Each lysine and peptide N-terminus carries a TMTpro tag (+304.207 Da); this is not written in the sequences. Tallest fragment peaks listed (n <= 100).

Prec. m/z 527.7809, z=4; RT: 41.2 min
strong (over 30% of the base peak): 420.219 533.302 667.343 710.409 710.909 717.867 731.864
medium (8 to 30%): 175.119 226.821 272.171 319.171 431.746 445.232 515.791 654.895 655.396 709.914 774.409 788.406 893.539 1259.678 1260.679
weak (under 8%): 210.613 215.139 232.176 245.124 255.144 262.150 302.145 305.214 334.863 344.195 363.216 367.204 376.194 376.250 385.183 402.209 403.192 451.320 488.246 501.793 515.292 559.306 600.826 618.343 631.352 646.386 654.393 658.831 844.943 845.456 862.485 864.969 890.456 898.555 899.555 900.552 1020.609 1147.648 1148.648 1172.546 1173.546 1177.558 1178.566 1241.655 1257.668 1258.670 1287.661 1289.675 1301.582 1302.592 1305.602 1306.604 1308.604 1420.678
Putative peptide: TYRHPASTDELITGSR
Chance of being right: 99%
Elemental formula: C84[13C]7H147N25[15N]2O30
Monoisotopic mass: 2107.0983 Da
Error: -1.8 ppm
Intensity explained: 58%
Bonds covered: 12 of 15
Protein's organism: Bdellovibrio bacteriovorus
Measured neutral mass: 2107.094 Da
Residues the ladder does not order: T1-R3, P5-A6
Peak labels:
175.119	y1
210.613	y4++
215.139	int IT
245.124	y2-NH3
262.150	y2
302.145	y3-NH3
305.214	cleaved tag
319.171	y3
344.195	b6+++
363.216	b3++
402.209	y4-H2O
403.192	y4-NH3
420.219	y4
431.746	b4++
445.232	b9+++
488.246	b10+++
515.292	y5-H2O
515.791	b6++
533.302	y5
559.306	b7++
600.826	b8-H2O++
646.386	y6
658.831	b9-NH3++
667.343	b9++
731.864	b10++
788.406	b11++
844.943	b12++
845.456	b4-NH3
862.485	b4
890.456	y8

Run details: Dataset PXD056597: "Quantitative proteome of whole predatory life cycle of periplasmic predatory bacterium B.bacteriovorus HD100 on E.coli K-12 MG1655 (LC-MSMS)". The origin of the sample is Bdellovibrio bacteriovorus HD100. Sample conditions: strain: HD100 and K-12 MG1655; material: cell pellet; genotype: wild type; medium: Ca/HEPES buffer. The proteins underwent trypsin digestion. What were the spectra measured on? Orbitrap Fusion Lumos.